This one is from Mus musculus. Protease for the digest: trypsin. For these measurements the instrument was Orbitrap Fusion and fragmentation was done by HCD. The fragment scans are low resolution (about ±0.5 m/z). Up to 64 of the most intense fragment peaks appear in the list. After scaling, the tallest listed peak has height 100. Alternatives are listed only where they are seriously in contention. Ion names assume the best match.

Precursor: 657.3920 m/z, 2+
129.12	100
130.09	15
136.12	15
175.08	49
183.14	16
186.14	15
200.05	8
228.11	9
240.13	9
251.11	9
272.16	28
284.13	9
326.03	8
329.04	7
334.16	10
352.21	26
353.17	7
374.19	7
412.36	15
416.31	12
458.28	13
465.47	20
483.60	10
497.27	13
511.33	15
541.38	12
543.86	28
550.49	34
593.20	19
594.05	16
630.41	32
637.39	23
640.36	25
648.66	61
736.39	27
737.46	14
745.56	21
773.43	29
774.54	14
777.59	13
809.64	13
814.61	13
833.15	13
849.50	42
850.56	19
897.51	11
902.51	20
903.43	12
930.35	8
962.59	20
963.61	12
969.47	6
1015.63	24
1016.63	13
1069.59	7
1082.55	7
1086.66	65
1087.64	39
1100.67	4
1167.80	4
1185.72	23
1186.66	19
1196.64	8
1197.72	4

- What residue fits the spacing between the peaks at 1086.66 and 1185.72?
  Difference 99.06, in line with valine (V) (residue mass 99.07).

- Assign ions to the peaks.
  m/z 416.31: y3 +RLK
m/z 773.43: y6 +EVE
m/z 902.51: y7 +E
m/z 1015.63: y8 +L
m/z 1086.66: y9 +A
m/z 543.86: y9^2
m/z 1185.72: y10 +V
m/z 228.11: b2 +KV
m/z 412.36: b4 +AL
m/z 541.38: b5 +E
m/z 129.12: y1-H2O
m/z 1069.59: y9-NH3
m/z 648.66: prec-H2O^2
m/z 774.54: y6 M+1
m/z 903.43: y7 M+1
m/z 1016.63: y8 M+1
m/z 1087.64: y9 M+1
m/z 1186.66: y10 M+1

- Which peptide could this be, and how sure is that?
  KVALEEVERLK
Probability correct: 0.99
Could also be: none

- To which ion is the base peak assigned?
  The identity of the m/z 129.12 peak is y1-H2O: the last residue (K), charge 1+ after loss of water.

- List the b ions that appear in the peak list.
  b2, b4 and b5.

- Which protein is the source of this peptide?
  Plectin (Plec, Q9QXS1), residues 2150 to 2160.

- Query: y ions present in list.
  y3, y6, y7, y8, y9 and y10.